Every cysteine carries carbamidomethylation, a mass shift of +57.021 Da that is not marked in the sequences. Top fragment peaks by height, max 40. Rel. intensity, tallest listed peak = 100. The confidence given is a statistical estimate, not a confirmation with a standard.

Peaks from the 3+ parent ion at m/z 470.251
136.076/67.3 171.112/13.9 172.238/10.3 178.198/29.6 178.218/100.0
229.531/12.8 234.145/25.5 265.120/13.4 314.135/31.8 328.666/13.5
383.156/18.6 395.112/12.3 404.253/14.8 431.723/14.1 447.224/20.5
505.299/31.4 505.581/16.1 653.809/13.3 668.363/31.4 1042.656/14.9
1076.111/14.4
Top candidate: YSLTYIYTGLSK
Chance of being right: 90%
PTMs: none; Molecular formula: C67H101N13O20; Intensity explained: 37%; Stretches of unproven order: Y1-I6, G9-L10, S11-K12
Peak annotations:
  136.076 immonium Y
  668.363 y6
  505.299 y5
  234.145 y2
  447.224 b4-H2O
  404.253 y4

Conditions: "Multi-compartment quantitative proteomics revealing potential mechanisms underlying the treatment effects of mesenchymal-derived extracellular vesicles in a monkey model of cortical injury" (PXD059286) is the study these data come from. Sample origin: Macaca mulatta. Digested with trypsin. Instrument: Orbitrap Fusion Lumos, HCD.